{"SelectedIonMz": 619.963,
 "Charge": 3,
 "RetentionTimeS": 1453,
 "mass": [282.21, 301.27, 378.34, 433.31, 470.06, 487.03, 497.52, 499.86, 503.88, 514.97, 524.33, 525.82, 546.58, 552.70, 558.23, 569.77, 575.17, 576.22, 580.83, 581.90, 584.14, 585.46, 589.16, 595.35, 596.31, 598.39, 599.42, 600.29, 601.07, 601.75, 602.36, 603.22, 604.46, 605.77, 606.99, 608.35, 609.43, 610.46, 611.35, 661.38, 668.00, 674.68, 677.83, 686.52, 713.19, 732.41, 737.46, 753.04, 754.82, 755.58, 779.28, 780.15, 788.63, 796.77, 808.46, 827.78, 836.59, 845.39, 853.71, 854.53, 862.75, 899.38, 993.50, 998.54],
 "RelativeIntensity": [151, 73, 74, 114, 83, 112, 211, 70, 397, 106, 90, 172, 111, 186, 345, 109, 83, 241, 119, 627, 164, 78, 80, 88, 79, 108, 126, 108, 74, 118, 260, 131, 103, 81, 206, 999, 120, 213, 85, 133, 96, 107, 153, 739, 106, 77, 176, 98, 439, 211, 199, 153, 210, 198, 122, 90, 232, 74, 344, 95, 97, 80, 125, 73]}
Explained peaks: 686.52 y11²⁺ | 581.90 y14³⁺ | 754.82 y12²⁺ | 503.88 y12³⁺ | 558.23 y13³⁺ | 853.71 b14²⁺ | 836.59 y13²⁺ | 497.52 y8²⁺ | 737.46 b6 | 525.82 b9²⁺ | 661.38 y5 | 599.42 b10²⁺ | 993.50 y8 | 808.46 y6 | 433.31 b7²⁺ | 668.00 b11²⁺ | 524.33 y4 | 732.41 b12²⁺ | 378.34 y3-NH3
Top candidate: DAYHHLQGQFHEQNK(+6)
Match confidence: 0.99
PTMs: a heavy SILAC label on K15 | Elemental formula: C75[13C]6H114N26O25 | Monoisotopic mass: 1856.8650 Da | Species: Mus musculus

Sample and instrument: The sample originates from Mus musculus. The sample: strain: TtT/GF; material: cultured cells; silac mix: vehicle (light) and TGFβ (heavy); fraction: fraction 14. Digestion was done with trypsin. Instrument | LTQ Orbitrap. Low-resolution MS/MS; allow 0.5 m/z on fragment masses.